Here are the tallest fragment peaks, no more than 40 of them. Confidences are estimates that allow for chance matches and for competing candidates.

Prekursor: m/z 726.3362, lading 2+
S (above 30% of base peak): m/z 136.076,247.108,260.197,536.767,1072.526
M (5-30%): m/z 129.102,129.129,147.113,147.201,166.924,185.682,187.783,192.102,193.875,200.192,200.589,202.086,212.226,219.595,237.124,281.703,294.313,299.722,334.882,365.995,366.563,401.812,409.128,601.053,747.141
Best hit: YTDPDEAERDIK
Reliability: high
Runners-up: -
Molecular formula: C61H94N16O25; Monoisotopic mass: 1450.6576 Da; Precursor mass error: +0.2 ppm; Intensity explained: 55%; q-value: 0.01; From protein: Citrate synthase (THSYN_00365, A0A2K8U208); Measured neutral mass: 1450.658 Da
Fragment ions: y1-H2O at 129.102, immonium Y at 136.076, y1 at 147.113, a2 at 237.124, b2-H2O at 247.108, y2 at 260.197, y9²⁺ at 536.767, y9 at 1072.526

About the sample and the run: Sampled organism(s): Candidatus Thiodictyon syntrophicum str. Cad16. Experimental condition: strain: Cad16T; genome: GCA_002813775.1; material: cells from in situ dialysis bag culture; medium: autotrophic Pfennig's medium II; setting: Lake Cadagno chemocline, in situ. The protein sample was treated with trypsin for digestion. Fragment spectra were generated by HCD and measured on Q Exactive.